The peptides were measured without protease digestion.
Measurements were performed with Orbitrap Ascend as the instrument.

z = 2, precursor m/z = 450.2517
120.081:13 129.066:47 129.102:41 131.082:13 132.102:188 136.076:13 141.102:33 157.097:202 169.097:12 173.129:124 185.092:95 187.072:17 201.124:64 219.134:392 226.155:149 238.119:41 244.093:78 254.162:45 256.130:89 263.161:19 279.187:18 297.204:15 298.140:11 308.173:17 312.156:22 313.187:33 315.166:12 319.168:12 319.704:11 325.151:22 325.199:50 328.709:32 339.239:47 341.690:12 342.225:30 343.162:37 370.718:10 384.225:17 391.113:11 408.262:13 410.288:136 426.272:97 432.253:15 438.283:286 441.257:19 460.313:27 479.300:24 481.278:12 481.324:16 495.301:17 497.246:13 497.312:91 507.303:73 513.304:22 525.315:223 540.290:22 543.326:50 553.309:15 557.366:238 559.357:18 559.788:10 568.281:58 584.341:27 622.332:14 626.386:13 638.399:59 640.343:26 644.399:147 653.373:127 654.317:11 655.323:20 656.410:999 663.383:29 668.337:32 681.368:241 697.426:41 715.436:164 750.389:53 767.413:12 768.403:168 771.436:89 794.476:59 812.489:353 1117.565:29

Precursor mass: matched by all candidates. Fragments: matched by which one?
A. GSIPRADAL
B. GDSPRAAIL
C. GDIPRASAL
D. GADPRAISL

Choice D, GADPRAISL.

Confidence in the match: almost certain, 98%
Peak annotations: 132.102: y1; 219.134: y2; 559.357: y5; 656.410: y6; 328.709: y6^2+; 771.436: y7; 129.066: b2; 244.093: b3; 497.246: b5; 568.281: b6; 681.368: b7; 768.403: b8; 201.124: y2-18; 638.399: y6-18; 319.704: y6-18^2+; 750.389: b8-18; 540.290: a6; 653.373: a7; 325.199: internal PRA; 438.283: internal PRAI; 525.315: internal PRAIS
Apparently also in the isolation window: SPASPKISL [z=2] - 185.092: b2; 256.130: b3; 343.162: b4; 460.313: y4; 557.366: y5; 644.399: y6; 715.436: y7; 812.489: y8